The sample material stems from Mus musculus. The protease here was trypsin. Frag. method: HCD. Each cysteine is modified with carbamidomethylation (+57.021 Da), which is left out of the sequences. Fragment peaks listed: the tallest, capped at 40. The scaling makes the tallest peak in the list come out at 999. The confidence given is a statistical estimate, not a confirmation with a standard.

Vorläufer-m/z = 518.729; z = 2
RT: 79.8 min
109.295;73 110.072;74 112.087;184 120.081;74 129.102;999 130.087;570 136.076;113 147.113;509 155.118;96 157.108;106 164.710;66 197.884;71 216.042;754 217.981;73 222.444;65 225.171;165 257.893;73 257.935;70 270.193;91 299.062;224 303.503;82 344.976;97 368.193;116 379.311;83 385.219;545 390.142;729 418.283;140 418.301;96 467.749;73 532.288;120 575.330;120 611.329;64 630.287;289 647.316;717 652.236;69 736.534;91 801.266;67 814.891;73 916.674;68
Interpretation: RLDFDY[+79.9663]K
Match probability: 0.99
Modified residues: phosphorylation on Y6 | Calculated monoisotopic mass: 1035.4427 Da | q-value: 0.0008 | Neutral mass: 1035.443 Da | Order not fixed by the main ion series: R1-L2
Ion assignments: y1-H2O 129.102, imm. Y(ph) 216.042, y2 390.142, b5 647.316, y1-NH3 130.087, b3 385.219, y1 147.113, b5-NH3 630.287, imm. R-NH3 112.087, b4 532.288, b3-NH3 368.193, imm. Y 136.076, b2 270.193, imm. F 120.081, y4 652.236